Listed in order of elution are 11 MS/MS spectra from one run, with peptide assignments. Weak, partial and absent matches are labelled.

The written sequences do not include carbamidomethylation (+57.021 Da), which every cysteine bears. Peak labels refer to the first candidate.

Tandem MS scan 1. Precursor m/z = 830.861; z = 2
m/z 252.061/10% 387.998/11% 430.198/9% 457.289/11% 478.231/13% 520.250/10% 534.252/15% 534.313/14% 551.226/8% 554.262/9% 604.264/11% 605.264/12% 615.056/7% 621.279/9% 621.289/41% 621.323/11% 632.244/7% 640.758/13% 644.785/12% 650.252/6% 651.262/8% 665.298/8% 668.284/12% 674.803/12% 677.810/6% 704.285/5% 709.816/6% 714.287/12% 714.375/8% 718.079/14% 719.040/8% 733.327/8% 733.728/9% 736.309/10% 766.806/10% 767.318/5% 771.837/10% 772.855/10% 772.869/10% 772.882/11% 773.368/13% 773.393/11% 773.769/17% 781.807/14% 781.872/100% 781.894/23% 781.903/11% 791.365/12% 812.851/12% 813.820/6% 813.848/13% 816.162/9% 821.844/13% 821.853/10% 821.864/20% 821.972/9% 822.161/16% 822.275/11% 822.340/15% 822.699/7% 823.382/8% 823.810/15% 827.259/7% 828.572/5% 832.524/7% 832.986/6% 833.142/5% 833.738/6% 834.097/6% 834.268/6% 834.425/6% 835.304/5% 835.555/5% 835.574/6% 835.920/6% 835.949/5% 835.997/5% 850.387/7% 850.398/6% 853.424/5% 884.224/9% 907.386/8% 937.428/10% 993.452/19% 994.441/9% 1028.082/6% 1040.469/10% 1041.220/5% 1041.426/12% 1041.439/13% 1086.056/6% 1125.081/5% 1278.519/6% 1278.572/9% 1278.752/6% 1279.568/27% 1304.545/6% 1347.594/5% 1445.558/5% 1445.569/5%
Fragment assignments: y5 534.252; y6 621.279; y7 736.309; y10 993.452; y13 1278.572; y14 1445.569; y15(2+) 766.806; b14(2+) 714.287; y6-17 604.264; y14-98 1347.594; b6-18 650.252; b9-18 907.386; b13-18(2+) 640.758; b14-98(2+) 665.298; p-98(2+) 781.872; p-18(2+) 821.853; p-17(2+) 822.340
Peptide: KSS(ph)PSTGSLDSGNESK (prob. 90%); KS(ph)SPSTGSLDSGNESK (prob. 5%)
Same sequence; the site is what is uncertain.

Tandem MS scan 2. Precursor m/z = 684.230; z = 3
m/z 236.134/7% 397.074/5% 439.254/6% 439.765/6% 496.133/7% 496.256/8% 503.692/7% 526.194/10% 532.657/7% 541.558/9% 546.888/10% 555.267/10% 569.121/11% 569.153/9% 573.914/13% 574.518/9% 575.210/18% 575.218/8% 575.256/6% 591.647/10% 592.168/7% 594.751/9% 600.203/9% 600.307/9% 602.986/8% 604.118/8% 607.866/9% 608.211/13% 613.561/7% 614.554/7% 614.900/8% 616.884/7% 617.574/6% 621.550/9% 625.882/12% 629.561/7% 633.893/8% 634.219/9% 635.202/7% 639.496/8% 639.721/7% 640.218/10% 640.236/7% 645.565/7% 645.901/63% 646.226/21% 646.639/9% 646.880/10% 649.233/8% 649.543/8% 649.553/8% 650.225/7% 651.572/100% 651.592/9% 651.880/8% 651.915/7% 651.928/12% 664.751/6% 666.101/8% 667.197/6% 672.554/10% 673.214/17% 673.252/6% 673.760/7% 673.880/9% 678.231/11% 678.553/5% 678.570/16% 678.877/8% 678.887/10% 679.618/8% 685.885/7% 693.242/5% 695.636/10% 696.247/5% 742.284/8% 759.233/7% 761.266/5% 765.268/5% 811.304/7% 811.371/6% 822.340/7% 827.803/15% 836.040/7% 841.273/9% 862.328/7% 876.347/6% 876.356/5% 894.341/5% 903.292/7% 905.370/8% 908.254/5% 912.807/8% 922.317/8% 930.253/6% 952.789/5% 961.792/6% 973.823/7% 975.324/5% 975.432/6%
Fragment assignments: y4 575.218; y7(2+) 503.692; y10(2+) 673.252; y13(2+) 827.803; b3 397.074; b5 569.121; b8 908.254; b15(2+) 952.789; y10-17(2+) 664.751; y14-98(2+) 862.328; b6-98 608.211; p-98(3+) 651.572; p-18(3+) 678.231; p-17(3+) 678.553; y10(2+) iso1 673.760; p-18(3+) iso1 678.570; p-17(3+) iso1 678.887
Peptide: NDS(ph)GDHSDHMHYY(ph)QGK (prob. 80%); NDS(ph)GDHSDHMHY(ph)YQGK (prob. 10%)
Same sequence; the site is what is uncertain.

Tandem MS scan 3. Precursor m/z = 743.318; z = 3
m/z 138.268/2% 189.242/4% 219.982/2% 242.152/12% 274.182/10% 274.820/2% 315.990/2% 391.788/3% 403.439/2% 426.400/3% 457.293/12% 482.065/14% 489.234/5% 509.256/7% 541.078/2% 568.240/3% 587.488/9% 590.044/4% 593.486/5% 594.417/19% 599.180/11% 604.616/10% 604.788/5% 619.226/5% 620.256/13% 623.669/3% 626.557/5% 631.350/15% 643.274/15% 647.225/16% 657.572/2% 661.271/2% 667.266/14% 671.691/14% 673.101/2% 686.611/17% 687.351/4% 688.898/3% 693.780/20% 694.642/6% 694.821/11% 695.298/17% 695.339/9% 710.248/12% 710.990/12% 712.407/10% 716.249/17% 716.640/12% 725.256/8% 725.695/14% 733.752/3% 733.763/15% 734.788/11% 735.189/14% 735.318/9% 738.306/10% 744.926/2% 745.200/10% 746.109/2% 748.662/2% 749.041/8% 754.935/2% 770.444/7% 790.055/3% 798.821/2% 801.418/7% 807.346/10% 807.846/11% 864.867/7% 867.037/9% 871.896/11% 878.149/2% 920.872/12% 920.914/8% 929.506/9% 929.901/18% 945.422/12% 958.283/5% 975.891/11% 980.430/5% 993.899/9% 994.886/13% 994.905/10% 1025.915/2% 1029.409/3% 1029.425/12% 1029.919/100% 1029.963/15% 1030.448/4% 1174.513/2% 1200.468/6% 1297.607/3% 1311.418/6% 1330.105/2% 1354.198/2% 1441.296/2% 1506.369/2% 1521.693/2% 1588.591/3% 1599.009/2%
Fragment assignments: y4 457.293; y6 631.350; y15(2+) 807.346; y16(2+) 864.867; y18(2+) 993.899; y19(2+) 1029.425; b3 242.152; y15-17(2+) 798.821; y17-17(2+) 920.872; y19-98(2+) 980.430; y20-98(2+) 1029.963; y15(2+) iso1 807.846
Peptide: AVAEEDNGSIGEET(ph)DSSPGRK (prob. 55%); AVAEEDNGS(ph)IGEETDSSPGRK (prob. 25%); AVAEEDNGSIGEETDSS(ph)PGRK (prob. 5%)
Same sequence; the site is what is uncertain.

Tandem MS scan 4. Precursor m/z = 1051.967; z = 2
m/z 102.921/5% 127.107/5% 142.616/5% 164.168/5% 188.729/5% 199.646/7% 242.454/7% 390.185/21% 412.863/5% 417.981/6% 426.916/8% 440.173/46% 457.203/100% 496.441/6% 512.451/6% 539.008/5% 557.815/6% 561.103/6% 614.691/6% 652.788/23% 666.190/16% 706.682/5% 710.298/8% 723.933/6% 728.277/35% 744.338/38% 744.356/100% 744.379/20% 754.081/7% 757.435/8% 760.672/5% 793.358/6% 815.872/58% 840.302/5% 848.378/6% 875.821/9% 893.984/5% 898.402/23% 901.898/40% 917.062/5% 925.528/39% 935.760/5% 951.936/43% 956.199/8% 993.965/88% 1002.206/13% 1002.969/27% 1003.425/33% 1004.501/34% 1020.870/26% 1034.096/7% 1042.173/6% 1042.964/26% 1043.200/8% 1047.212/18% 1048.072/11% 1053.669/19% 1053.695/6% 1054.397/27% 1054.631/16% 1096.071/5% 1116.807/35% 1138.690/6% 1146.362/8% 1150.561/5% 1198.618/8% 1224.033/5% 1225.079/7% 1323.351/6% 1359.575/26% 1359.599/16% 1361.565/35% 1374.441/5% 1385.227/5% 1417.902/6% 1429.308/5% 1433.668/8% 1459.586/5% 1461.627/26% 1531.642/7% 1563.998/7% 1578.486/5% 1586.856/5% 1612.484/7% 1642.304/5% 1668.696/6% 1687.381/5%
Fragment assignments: y9 1003.425; y13 1359.575; y15 1531.642; y18(2+) 901.898; b8 744.356; y15-98 1433.668; b5-18 457.203; p-98(2+) 1002.969; p-18(2+) 1042.964
Peptide: SNVSSPATPTASSSSSTT(ph)PTR (prob. 20%); SNVSSPATPTASSSSSTTPT(ph)R (prob. 15%); SNVSSPATPTASSSSS(ph)TTPTR (prob. 5%); SNVSSPATPTASSSSST(ph)TPTR (prob. 5%)
Same sequence; the site is what is uncertain.

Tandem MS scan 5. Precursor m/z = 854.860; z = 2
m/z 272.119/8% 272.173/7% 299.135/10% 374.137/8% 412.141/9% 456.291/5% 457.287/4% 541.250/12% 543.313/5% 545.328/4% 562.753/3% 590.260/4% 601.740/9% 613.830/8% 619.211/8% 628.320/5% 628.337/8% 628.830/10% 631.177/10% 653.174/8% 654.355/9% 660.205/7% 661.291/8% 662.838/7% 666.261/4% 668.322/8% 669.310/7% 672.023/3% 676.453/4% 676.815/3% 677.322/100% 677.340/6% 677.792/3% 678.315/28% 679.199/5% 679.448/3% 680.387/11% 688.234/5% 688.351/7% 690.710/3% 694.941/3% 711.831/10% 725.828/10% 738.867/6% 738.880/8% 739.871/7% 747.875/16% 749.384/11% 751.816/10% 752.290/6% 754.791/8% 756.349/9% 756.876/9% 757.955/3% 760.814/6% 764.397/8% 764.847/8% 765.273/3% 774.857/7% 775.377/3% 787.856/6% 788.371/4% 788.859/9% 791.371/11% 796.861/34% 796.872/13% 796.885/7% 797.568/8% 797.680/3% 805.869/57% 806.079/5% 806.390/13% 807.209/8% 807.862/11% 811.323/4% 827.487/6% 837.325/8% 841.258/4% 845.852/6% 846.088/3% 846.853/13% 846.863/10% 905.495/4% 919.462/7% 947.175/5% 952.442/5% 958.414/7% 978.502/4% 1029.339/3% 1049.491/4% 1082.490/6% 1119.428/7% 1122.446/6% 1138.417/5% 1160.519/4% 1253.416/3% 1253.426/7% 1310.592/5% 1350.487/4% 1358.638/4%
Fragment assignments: y4 456.291; y6 680.387; y8 905.495; y12(2+) 677.322; y13(2+) 760.814; b9 1029.339; b11 1253.426; b12 1350.487; y12-98(2+) 628.337; y12-18(2+) 668.322; y13-98(2+) 711.831; y13-18(2+) 751.816; b6-98 619.211; p-98(2+) 805.869; p-18(2+) 845.852
Peptide: TSS(ph)PPS(ph)SPQHSPALR (prob. 55%); TSS(ph)PPSS(ph)PQHSPALR (prob. 40%)
Same sequence; the site is what is uncertain.

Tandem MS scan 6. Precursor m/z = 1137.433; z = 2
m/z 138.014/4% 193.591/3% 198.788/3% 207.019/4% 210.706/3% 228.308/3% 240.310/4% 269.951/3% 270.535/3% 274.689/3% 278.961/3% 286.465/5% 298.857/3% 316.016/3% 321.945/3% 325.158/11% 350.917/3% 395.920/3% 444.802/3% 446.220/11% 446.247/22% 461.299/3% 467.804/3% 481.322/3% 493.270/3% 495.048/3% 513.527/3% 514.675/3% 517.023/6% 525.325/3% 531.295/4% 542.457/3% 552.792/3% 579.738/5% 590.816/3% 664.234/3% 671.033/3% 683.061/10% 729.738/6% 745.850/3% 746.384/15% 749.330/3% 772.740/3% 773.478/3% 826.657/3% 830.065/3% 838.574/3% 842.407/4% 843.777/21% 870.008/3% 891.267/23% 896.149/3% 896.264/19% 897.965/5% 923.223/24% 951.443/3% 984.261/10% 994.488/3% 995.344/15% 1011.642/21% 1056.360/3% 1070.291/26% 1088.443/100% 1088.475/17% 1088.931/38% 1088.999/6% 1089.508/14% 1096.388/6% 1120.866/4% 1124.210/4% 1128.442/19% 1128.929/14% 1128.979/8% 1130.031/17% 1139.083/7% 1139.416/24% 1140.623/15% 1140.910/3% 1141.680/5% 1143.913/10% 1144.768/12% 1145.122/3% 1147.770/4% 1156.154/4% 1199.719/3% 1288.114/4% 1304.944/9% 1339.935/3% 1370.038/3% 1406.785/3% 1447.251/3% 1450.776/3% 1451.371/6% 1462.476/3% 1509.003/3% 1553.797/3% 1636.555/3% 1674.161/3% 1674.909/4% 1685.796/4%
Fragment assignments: y4 446.220; b3 325.158; b9 995.344; b10 1096.388; p-98(2+) 1088.443; p-18(2+) 1128.442; p-17(2+) 1128.929
Peptide: (pyro)-QRGS(ph)ETGSETHES(ph)DLAPSDK (prob. 30%); (pyro)-QRGSETGS(ph)ETHES(ph)DLAPSDK (prob. 10%); (pyro)-QRGSET(ph)GSETHES(ph)DLAPSDK (prob. 10%)
Same sequence; the site is what is uncertain.

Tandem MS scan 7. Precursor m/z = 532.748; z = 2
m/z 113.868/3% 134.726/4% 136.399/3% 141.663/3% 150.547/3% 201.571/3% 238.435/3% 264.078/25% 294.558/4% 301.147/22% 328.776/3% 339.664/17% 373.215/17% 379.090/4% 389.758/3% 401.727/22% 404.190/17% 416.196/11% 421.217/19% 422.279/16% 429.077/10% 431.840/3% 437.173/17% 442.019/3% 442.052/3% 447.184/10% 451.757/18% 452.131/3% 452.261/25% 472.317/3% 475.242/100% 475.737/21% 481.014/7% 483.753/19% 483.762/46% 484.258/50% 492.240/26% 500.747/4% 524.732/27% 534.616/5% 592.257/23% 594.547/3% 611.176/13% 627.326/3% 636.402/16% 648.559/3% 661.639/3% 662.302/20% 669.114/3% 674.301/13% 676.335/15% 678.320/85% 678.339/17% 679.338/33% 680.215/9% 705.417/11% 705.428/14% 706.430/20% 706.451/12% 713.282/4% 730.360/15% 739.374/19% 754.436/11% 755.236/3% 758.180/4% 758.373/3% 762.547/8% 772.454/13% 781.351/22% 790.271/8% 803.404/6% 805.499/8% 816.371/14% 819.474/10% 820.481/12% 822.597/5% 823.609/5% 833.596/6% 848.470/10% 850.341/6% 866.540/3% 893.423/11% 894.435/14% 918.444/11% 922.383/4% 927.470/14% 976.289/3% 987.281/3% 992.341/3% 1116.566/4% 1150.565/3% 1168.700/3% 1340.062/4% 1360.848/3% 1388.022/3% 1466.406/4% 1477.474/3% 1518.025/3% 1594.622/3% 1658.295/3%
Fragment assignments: y3 422.279; y5 636.402; y6 803.404; b3 429.077; b6 790.271; y6-98 705.428; y7-98 819.474; p-98(2+) 483.762
Peptide: M(ox)NS(ph)LTFKK (prob. 90%)

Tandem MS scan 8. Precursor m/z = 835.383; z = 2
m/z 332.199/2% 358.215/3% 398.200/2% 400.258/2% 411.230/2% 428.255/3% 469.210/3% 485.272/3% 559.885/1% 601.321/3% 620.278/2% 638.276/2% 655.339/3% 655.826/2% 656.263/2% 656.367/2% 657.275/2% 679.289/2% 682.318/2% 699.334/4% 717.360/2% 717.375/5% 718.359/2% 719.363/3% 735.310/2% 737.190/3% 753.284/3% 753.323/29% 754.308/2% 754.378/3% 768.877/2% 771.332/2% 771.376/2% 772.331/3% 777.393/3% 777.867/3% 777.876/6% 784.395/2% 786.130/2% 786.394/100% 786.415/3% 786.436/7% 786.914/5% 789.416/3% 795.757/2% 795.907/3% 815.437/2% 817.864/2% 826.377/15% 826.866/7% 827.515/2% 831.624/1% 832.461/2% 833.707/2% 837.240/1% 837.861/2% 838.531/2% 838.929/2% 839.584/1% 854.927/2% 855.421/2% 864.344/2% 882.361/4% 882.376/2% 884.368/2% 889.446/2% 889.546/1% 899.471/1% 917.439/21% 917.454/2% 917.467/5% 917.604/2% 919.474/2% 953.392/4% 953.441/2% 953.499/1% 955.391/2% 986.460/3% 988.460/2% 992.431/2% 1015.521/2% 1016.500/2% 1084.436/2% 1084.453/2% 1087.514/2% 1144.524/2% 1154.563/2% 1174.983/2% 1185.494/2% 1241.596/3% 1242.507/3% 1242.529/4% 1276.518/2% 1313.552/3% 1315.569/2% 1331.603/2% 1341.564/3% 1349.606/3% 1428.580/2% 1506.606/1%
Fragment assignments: y6 656.263; y7 753.323; y8 882.361; y9 953.392; y10 1084.436; y11 1185.494; y12 1242.507; y13 1313.552; y13(2+) 657.275; y14 1428.580; y15(2+) 771.332; b4 428.255; b5 485.272; b7 717.360; b9 917.439; y7-98 655.339; y7-18 735.310; y8-98 784.395; y8-18 864.344; y9-98 855.421; y10-98 986.460; y11-98 1087.514; y12-98 1144.524; b4-17 411.230; b8-17 771.376; b12-18 1154.563; b13-98 1241.596; b15-17 1506.606; a4 400.258; a9 889.446; p-98(2+) 786.394; p-18(2+) 826.377; p-17(2+) 826.866
Peptide: KIDAGTMAEPSAS(ph)PSK (prob. 65%); KIDAGTMAEPS(ph)ASPSK (prob. 15%); KIDAGTMAEPSASPS(ph)K (prob. 15%)
Same sequence; the site is what is uncertain.

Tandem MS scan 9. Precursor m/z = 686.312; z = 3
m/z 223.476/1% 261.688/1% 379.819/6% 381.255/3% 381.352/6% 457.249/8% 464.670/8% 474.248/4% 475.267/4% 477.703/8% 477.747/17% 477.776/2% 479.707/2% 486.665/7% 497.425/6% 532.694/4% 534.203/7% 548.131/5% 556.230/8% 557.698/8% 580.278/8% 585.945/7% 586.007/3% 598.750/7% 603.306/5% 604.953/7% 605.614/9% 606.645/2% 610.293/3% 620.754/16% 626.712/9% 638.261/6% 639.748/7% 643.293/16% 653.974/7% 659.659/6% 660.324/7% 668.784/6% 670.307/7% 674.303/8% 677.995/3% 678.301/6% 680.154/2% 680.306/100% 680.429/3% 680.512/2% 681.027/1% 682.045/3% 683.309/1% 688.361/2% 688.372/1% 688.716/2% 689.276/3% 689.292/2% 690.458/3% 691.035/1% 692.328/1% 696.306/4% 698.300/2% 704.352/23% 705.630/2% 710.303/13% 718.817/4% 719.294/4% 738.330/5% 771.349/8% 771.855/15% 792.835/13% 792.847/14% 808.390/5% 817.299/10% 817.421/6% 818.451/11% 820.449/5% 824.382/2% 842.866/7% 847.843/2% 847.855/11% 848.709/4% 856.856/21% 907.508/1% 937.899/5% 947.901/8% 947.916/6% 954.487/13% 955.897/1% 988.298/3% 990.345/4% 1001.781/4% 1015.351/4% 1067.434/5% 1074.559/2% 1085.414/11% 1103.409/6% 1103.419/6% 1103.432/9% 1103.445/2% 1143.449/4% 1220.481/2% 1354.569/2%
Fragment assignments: y4 474.248; y5 603.306; y6 704.352; y7 817.421; y8 954.487; y8(2+) 477.747; y14(3+) 585.945; y15(3+) 604.953; y16(3+) 643.293; b8 990.345; b9 1103.432; b10(2+) 620.754; b14(2+) 856.856; b16(2+) 955.897; b8-18(2+) 486.665; b9-18 1085.414; b11-17(2+) 668.784; b12-18(2+) 718.817; b12-17(2+) 719.294; b14-18(2+) 847.855; p-18(3+) 680.306
Peptide: EDGSKY(ph)ETIHLTEEPTK (prob. 99%)

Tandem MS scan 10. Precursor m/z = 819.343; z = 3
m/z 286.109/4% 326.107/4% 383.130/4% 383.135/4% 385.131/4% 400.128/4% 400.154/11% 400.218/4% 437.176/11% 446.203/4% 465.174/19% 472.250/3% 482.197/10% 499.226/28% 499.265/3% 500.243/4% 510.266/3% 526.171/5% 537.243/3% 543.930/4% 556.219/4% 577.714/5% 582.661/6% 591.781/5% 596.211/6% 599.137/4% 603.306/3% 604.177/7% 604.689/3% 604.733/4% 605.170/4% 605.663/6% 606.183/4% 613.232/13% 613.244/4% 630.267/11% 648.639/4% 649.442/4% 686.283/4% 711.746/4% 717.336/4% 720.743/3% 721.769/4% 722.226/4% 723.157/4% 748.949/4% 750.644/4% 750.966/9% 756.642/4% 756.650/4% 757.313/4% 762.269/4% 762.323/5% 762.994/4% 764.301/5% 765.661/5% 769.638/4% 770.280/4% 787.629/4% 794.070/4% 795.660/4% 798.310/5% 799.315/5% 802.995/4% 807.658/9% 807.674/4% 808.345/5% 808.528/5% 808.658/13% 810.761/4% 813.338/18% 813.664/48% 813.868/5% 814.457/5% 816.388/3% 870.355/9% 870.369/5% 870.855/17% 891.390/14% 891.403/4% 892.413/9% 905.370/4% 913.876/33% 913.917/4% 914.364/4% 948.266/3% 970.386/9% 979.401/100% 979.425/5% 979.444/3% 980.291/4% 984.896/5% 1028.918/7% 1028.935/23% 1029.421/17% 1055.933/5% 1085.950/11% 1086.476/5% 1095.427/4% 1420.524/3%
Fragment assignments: y9 891.403; y9(2+) 446.203; y11(2+) 591.781; y14(2+) 813.338; y15(2+) 870.355; y16(2+) 913.876; y17(2+) 979.401; y18(2+) 1028.935; y19(2+) 1085.950; b3 286.109; b4 400.154; b5 499.226; b6 630.267; y16-17(2+) 905.370; y17-18(2+) 970.386; b4-17 383.130; b5-17 482.197; b6-17 613.244; p-17(3+) 813.664; y15(2+) iso1 870.855
Peptide: GNNNVMSNY(ph)EAYKPSTGAMGDR (prob. 80%); GNNNVMSNYEAY(ph)KPSTGAMGDR (prob. 10%)
Same sequence; the site is what is uncertain.

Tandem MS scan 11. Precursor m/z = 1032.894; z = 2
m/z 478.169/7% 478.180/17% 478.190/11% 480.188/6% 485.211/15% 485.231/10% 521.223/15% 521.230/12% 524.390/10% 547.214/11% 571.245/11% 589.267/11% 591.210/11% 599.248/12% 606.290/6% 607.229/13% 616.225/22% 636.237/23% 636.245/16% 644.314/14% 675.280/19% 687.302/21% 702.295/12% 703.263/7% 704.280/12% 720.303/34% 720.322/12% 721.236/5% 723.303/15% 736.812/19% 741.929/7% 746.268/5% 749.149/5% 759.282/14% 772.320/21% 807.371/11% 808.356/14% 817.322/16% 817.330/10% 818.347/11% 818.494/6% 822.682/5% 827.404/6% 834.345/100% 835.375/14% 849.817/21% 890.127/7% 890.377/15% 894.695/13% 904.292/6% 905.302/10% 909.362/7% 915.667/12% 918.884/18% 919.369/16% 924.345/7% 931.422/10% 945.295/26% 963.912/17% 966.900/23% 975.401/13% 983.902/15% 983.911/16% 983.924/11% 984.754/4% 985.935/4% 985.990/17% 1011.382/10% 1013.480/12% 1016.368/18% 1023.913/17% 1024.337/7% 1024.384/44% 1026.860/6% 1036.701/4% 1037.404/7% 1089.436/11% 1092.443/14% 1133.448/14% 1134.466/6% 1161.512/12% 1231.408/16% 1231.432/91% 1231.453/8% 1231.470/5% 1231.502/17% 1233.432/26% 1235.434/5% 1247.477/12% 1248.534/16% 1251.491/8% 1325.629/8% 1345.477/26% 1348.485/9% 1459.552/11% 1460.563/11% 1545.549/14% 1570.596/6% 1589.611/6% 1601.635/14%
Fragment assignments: y4 521.223; y5 636.237; y7 904.292; y10 1231.432; y10(2+) 616.225; y11 1345.477; b4 478.180; b5 607.229; b6 720.303; b7 834.345; b10 1161.512; y10-98 1133.448; y11-98 1247.477; y13-17 1570.596; y14-17(2+) 849.817; b6-18 702.295; b7-17 817.322; p-98(2+) 983.902; p-17(2+) 1024.384
Peptide: MSMQELNPETS(ph)TDCDAR (prob. 65%); MSMQELNPETST(ph)DCDAR (prob. 20%)
Same sequence; the site is what is uncertain.

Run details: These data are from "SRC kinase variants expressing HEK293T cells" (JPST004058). organism=Homo sapiens. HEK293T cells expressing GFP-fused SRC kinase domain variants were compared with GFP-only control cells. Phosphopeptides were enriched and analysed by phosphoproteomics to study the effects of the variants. Recorded for this sample: strain: HEK293T; material: cell lysate; extract: TiO2 phosphopeptide enrichment. The protease used was trypsin.